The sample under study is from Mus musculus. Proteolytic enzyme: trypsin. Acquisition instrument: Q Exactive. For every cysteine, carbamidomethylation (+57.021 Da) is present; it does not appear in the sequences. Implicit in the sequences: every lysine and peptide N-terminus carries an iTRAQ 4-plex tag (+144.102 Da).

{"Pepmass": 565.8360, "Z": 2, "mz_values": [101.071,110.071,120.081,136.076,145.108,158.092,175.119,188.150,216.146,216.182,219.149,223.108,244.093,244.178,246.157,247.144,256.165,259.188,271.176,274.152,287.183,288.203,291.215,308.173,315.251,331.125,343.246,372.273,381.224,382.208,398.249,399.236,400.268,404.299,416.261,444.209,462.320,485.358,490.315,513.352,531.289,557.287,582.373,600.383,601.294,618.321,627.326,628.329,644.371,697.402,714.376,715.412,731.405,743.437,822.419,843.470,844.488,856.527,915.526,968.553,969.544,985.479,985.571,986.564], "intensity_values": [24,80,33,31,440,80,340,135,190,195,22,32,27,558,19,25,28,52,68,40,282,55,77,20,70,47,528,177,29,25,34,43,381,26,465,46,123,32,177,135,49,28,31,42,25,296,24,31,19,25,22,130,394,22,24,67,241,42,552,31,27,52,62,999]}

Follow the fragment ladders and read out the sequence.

The neutral mass of the precursor (m/z 565.8360, 2+) is 1129.657 Da.

Start at 19.018 (water plus a proton) and follow the y series from the C-terminus:
y1 175.119: +156.101 = R
y2 288.203: +113.084 = L/I
y3 416.261: +128.058 = Q
y4 531.289: +115.028 = D
y5 618.321: +87.032 = S
y6 731.405: +113.084 = L/I
y7 844.488: +113.083 = L/I
y8 915.526: +71.038 = A
Taking the last y ion from MH+ leaves 215.14 = A with the terminal +144.10

b series, read from the N-terminus, beginning at a proton (1.007):
b1 216.146: +215.139 = A with the terminal +144.10
b2 287.183: +71.037 = A
b3 400.268: +113.085 = L/I
b4 513.352: +113.084 = L/I
b5 600.383: +87.031 = S
b6 715.412: +115.029 = D
b7 843.470: +128.058 = Q
Remaining mass between the last b ion and MH+ - H2O: 269.18 = a gap that could be L/I + R

The matched peptide reads AALLSDQLR and has a calculated mass of 1129.658 Da. Caveat: nothing in these steps tells L from I.

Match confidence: 99%
Ion assignments: 101.071 = imm(Q), 145.108 = tag ion, 158.092 = y1-NH3, 175.119 = y1, 188.150 = a1, 216.146 = b1, 244.093 = int(DQ), 259.188 = a2, 271.176 = y2-NH3, 287.183 = b2, 288.203 = y2, 331.125 = int(SDQ), 372.273 = a3, 398.249 = y3-H2O, 399.236 = y3-NH3, 400.268 = b3, 416.261 = y3, 444.209 = int(LSDQ), 485.358 = a4, 513.352 = b4, 531.289 = y4, 582.373 = b5-H2O, 600.383 = b5, 601.294 = y5-NH3, 618.321 = y5, 697.402 = b6-H2O, 714.376 = y6-NH3, 715.412 = b6, 731.405 = y6, 843.470 = b7, 844.488 = y7, 915.526 = y8